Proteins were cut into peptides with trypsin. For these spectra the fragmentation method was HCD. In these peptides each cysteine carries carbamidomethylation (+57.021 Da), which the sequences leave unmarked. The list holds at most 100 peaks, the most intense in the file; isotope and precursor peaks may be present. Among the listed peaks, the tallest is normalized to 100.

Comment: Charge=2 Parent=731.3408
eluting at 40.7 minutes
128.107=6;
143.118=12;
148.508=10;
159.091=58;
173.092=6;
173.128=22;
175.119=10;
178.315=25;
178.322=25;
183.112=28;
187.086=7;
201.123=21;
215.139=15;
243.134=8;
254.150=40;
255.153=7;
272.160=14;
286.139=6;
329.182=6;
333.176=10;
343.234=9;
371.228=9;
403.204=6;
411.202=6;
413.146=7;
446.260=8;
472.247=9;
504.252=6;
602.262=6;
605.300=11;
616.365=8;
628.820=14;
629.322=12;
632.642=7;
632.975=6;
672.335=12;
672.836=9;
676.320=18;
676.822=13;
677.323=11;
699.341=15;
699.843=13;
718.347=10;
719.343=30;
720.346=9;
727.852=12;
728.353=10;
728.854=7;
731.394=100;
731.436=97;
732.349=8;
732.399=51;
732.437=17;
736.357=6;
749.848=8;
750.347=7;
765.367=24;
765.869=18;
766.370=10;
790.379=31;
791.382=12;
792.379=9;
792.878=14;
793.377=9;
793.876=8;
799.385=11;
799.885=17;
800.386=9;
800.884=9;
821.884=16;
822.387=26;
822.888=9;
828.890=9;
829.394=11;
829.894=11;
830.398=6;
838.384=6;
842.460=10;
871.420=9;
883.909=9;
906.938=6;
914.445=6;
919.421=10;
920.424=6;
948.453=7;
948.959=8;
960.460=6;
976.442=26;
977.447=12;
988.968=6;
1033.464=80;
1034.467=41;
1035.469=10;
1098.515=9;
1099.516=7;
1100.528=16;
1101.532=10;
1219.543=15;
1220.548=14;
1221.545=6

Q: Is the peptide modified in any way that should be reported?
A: No modifications to list.

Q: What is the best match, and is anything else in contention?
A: ELWGGEANTTNNR (0.99)

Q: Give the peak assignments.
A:
mz,ion
175.119,y1
403.204,y3
504.252,y4
605.300,y5
719.343,y6
790.379,y7
919.421,y8
976.442,y9
1033.464,y10
1219.543,y11
243.134,b2
411.202,b3-H2O
215.139,a2
159.091,imm. W
720.346,y6 isotope
791.382,y7 isotope
792.379,y7 2nd isotope
793.377,y7 3rd isotope
920.424,y8 isotope
977.447,y9 isotope
1034.467,y10 isotope
1035.469,y10 2nd isotope
1220.548,y11 isotope
1221.545,y11 2nd isotope

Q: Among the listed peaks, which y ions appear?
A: y1, y3, y4, y5, y6, y7, y8, y9, y10 and y11.

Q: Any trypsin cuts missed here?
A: Missed cleavages: none.

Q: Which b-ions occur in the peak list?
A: b2.

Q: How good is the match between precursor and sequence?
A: We calculate m/z 731.3395, so the error is +1.8 ppm.